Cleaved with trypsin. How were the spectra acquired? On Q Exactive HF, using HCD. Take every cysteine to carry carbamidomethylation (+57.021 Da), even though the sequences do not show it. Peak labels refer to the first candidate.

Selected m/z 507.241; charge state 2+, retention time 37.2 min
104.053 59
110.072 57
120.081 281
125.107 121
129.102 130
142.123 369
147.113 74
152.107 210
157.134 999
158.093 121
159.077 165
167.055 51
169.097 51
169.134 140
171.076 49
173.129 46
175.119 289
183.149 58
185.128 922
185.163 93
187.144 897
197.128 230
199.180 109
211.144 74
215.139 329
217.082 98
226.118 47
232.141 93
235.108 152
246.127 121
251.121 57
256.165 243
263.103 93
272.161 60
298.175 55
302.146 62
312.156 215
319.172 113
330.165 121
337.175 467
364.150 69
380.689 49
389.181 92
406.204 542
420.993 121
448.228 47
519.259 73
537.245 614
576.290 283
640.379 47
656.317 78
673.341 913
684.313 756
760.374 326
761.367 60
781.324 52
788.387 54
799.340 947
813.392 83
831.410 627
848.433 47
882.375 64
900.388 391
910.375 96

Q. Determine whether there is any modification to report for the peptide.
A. No modifications to list.

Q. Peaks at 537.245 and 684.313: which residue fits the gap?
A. The gap amounts to 147.068; the matching residue is phenylalanine (F) at residue mass 147.068.

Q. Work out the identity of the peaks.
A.
mz,ion
175.119,y1 +R
232.141,y2 +G
319.172,y3 +S
406.204,y4 +S
537.245,y5 +M
684.313,y6 +F
799.340,y7 +D
900.388,y8 +T
215.139,b2 +LT
330.165,b3 +D
158.093,y1-NH3
302.146,y3-NH3
389.181,y4-NH3
781.324,y7-H2O
882.375,y8-H2O
197.128,b2-H2O
312.156,b3-H2O
187.144,a2
217.082,internal-TD
235.108,internal-DF-CO
263.103,internal-DF
364.150,internal-TDF
104.053,imm(M)
120.081,imm(F)

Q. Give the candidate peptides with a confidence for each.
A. LTDFMSSGR
Certainty: 99%
Lower-ranked matches: n/a

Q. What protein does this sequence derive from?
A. Nucleoside diphosphate kinase (CHLRE_12g558700v5, A8JGW5), residues 149 to 157.

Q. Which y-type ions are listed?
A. y1, y2, y3, y4, y5, y6, y7 and y8.